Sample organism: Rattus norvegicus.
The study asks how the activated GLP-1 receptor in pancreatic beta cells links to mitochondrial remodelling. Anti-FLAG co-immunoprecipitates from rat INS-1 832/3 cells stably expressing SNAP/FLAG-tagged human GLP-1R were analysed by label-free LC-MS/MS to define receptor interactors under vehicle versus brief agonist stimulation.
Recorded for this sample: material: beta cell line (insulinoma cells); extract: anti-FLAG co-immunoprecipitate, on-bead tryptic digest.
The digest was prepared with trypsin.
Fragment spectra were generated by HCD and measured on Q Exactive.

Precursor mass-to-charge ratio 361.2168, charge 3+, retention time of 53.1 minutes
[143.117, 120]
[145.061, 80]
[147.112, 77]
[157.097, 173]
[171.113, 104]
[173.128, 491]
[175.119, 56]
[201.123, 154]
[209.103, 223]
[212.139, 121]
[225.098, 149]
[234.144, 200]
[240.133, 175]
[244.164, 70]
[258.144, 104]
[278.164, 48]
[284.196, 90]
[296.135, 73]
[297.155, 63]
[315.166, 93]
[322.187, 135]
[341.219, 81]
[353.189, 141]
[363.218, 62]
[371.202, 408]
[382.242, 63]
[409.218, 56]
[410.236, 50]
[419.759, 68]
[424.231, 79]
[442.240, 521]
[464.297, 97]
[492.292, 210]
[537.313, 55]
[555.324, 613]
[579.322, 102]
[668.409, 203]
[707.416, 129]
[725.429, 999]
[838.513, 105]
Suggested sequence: VGSLGLLAHSK
P(correct): 0.99
Runners-up: none
Molecular formula: C48H84N14O14
Monoisotopic mass: 1080.6291 Da
Share of listed intensity explained: 87%
Bond coverage: 9 of 10
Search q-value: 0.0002
Protein: Golgin A3 (Golga3, D3ZLD5)
Position in protein: 223-233
Measured neutral mass: 1080.629 Da
Order not fixed by the main ion series: V1-G2
Fragment ions:
ion	m/z
internal-LG-CO	143.12
internal-GS	145.06
y1	147.11
b2	157.10
internal-LG	171.11
internal-SL-CO	173.13
internal-SL	201.12
internal-AH	209.10
internal-HS	225.10
y2	234.14
internal-GSL-H2O	240.13
internal-GSL	258.14
y5^2	278.16
internal-LGL	284.20
internal-AHS	296.14
internal-GSLG	315.17
internal-LAH	322.19
y3-H2O	353.19
y7^2	363.22
y3	371.20
internal-LAHS	409.22
y8^2	419.76
y4-H2O	424.23
y4	442.24
y5-H2O	537.31
y5	555.32
y6	668.41
y7-H2O	707.42
y7	725.43
y8	838.51